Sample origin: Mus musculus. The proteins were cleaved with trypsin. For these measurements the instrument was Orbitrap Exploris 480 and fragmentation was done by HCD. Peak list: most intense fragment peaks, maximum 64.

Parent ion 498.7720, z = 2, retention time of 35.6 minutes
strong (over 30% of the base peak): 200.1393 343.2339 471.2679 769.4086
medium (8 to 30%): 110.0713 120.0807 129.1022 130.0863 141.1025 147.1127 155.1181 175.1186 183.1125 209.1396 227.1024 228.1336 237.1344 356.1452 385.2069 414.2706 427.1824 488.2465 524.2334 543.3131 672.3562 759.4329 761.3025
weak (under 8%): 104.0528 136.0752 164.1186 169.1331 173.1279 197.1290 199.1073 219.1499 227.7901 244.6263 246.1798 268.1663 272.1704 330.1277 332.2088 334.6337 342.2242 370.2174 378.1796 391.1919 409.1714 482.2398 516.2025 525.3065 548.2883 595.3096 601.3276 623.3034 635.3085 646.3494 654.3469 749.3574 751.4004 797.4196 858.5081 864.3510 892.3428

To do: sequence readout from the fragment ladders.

Taking the precursor at m/z 498.7720 with its charge of 2+, we get a neutral mass of 995.529 Da.

y-ion ladder, read starting at the C-terminus, from H2O plus a proton (19.018):
y1 147.1127: +128.0949 = K
y2 246.1798: +99.0671 = V
y3 343.2339: +97.0541 = P
y4 414.2706: +71.0367 = A
y5 543.3131: +129.0425 = E
y6 672.3562: +129.0431 = E
y7 769.4086: +97.0524 = P
Last y ion to MH+: 227.13 = possibly A + R, or L/I + N, or Q + V (order not shown)

Result: {227.13}PEEAPVK, incomplete where a mass is shown.

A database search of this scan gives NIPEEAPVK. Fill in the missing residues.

- NI: calculated 227.127, observed 227.13
The peptide's calculated mass is 995.529 Da.

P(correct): 99%
Peak labels: 200.1393 a2, 769.4086 y7, 343.2339 y3, 385.2069 y7++, 147.1127 y1, 427.1824 int PEEA, 414.2706 y4, 129.1022 y1-H2O, 356.1452 int PEE, 672.3562 y6, 543.3131 y5, 227.1024 int PE, 228.1336 b2, 524.2334 int PEEAP, 130.0863 y1-NH3, 199.1073 int PE-CO, 197.1290 int PV, 169.1331 int PV-CO, 623.3034 int PEEAPV, 751.4004 y7-H2O, 246.1798 y2, 525.3065 y5-H2O, 330.1277 int EEA, 654.3469 y6-H2O, 268.1663 int APV